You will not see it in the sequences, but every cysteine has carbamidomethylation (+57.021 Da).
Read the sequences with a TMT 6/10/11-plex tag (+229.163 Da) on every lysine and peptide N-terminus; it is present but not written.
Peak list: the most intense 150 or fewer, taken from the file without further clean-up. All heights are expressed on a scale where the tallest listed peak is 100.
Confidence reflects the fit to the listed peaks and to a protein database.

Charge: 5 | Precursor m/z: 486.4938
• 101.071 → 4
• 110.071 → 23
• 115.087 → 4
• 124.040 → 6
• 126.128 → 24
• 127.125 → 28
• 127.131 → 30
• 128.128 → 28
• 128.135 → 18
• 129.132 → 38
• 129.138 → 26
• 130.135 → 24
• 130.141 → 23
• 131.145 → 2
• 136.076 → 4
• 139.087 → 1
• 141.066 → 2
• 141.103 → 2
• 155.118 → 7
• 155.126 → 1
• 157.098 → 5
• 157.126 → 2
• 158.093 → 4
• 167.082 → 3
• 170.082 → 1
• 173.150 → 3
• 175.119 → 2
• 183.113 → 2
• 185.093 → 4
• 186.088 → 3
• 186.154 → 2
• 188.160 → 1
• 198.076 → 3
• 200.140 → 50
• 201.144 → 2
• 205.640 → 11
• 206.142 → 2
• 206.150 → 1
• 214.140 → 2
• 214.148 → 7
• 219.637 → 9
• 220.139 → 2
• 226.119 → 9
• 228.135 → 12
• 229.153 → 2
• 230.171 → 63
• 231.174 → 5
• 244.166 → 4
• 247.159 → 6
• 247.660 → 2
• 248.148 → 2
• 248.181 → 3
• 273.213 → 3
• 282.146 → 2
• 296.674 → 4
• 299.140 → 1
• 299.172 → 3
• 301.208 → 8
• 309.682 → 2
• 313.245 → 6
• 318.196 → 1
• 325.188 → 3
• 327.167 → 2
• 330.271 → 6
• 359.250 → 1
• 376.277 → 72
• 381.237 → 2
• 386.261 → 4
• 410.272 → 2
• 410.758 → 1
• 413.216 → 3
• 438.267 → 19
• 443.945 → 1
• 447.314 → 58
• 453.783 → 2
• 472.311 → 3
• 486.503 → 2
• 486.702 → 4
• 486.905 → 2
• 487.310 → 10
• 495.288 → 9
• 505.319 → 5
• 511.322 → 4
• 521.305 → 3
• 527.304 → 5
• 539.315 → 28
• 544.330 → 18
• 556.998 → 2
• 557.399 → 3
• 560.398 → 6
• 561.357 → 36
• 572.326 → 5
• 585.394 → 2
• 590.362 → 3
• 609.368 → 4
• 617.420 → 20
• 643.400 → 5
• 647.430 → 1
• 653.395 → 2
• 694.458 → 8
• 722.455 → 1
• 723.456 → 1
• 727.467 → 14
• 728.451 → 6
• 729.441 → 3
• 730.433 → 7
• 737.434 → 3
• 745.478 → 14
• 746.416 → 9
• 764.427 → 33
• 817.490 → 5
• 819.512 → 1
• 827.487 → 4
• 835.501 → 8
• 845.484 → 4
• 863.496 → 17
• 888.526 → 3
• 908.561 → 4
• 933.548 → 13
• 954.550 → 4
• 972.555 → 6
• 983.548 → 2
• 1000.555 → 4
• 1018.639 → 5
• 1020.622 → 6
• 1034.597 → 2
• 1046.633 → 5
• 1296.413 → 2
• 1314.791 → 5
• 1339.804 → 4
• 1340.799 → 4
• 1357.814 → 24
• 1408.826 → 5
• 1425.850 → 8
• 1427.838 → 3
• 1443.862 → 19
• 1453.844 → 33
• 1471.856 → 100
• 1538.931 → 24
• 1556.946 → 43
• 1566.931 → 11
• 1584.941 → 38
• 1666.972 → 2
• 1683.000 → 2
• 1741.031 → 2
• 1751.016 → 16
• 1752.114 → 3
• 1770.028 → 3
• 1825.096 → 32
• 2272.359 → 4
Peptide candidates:
  AHTPQVHKNIPSVNAK 99%
Calculated monoisotopic mass: 2427.4319 Da | Precursor error: +0.3 ppm | Backbone bonds with an ion: 12 of 15 | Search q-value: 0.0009 | Protein: Large ribosomal subunit protein uL30m (MRPL30, Q8TCC3) | Location: 94-109 | Taxon: Homo sapiens | Observed mass: 2427.433 Da | Stretches of unproven order: P4-Q5, P11-V13
Marked peaks:
101.071 Imm-Q
110.071 Imm-H
126.128 tag reporter
127.125 tag reporter
127.131 tag reporter
128.128 tag reporter
128.135 tag reporter
129.132 tag reporter
129.138 tag reporter
130.135 tag reporter
130.141 tag reporter
131.145 tag reporter
157.098 PS-CO internal
158.093 NA-CO internal
167.082 PS-H2O internal
185.093 PS internal
186.088 NA internal
200.140 QV-CO internal
201.144 QV-CO internal M+1
219.637 b2++
220.139 b2++ M+1
226.119 PQ internal
228.135 QV internal
230.171 cleaved tag
231.174 cleaved tag M+1
273.213 a1+
301.208 b1+
309.682 b4-H2O++
325.188 PQV internal
327.167 TPQ internal
359.250 y1-NH3+
376.277 y1+
410.272 a2+
438.267 b2+
447.314 y2+
472.311 KN internal
511.322 a3+
521.305 b3-H2O+
539.315 b3+
544.330 y3-NH3+
561.357 y3+
585.394 KNI internal
609.368 HKN internal
643.400 y4-NH3+
722.455 QVHK internal
729.441 y5-H2O+
730.433 y5-NH3+
746.416 b5-H2O+
764.427 b5+
819.512 PQVHK internal
827.487 y6-NH3+
835.501 a6+
845.484 b6-H2O+
863.496 b6+
888.526 y12-NH3++
933.548 PQVHKN internal
972.555 a7+
1000.555 b7+
1339.804 b8-H2O+
1340.799 b8-H2O+ M+1
1357.814 b8+
1443.862 a9+
1453.844 b9-H2O+
1471.856 b9+
1556.946 a10+
1566.931 b10-H2O+
1584.941 b10+
1751.016 b12-H2O+

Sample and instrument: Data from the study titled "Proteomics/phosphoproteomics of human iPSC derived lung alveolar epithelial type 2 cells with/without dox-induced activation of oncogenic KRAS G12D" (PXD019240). The origin of the sample is Homo sapiens. Sample conditions: strain: iPSC line with NKX2-1 GFP and SFTPC tdTomato reporters; material: iPSC-derived alveolar epithelial type 2 cells; genotype: doxycycline-inducible KRAS G12D in AAVS1; extract: whole proteome; tmt mix: doxycycline vs vehicle. Protein digestion was performed with trypsin. Spectrometer: Q Exactive HF-X. The software merged each recognised isotope cluster into one peak at charge 1.